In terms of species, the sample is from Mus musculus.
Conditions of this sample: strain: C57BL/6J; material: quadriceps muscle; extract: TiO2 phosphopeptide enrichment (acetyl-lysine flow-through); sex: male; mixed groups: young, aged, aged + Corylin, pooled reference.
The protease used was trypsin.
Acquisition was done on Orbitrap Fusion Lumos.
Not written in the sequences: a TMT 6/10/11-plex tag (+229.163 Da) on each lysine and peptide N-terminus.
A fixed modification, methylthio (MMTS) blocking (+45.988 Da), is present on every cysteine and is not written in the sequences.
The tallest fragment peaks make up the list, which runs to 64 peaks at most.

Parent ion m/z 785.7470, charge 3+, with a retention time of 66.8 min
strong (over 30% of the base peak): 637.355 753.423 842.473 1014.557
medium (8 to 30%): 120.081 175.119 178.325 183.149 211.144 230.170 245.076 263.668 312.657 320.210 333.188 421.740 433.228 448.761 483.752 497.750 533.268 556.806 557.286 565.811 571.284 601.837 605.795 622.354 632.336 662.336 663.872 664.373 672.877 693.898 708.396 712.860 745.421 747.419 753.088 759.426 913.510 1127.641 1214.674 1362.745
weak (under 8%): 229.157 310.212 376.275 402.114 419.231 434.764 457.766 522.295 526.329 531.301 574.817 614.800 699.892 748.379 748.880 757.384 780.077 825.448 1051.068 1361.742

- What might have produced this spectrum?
  - ARS(ph)IQEFSLTAPLVAESAR (99%)

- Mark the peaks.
  842.473 y8, 1014.557 y10, 913.510 y9, 605.795 b8-H2O++, 712.860 b10-H2O++, 632.336 y6, 497.750 b6++, 565.811 b8-H3PO4++, 533.268 y5, 745.421 y7, 672.877 b10-H3PO4++, 433.228 b5++, 1214.674 y12, 263.668 b3-H3PO4++, 211.144 int(PL), 312.657 b3++, 175.119 y1, 421.740 y8++, 571.284 b7++, 320.210 b4-H3PO4++, 448.761 b6-H3PO4++, 333.188 y3, 1127.641 y11, 1362.745 y13 isotope, 708.396 b11-H3PO4++, 183.149 int(PL-CO), 753.088 precursor-H3PO4+++, 230.170 cleaved tag, 662.336 b9-H2O++, 622.354 b9-H3PO4++, 120.081 imm(F), 614.800 b8++, 522.295 b7-H3PO4++, 748.880 b11-H2O++ isotope, 1361.742 y13, 757.384 b11++, 748.379 b11-H2O++, 310.212 int(PLV), 526.329 b3-H3PO4, 780.077 precursor-NH3+++, 229.157 b2++, 825.448 y8-NH3

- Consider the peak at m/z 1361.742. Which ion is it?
  The peak at m/z 1361.742 comes from y13, that is, the last 13 residues (FSLTAPLVAESAR), charge 1+.

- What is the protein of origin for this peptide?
  Platelet glycoprotein Ib beta chain (Gp1bb, P56400), residues 184 to 202.

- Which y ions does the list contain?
  y1, y3, y5, y6, y7, y8, y9, y10, y11, y12 and y13.

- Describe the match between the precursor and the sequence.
  Error in ppm: -0.3 (calculated m/z 785.7472).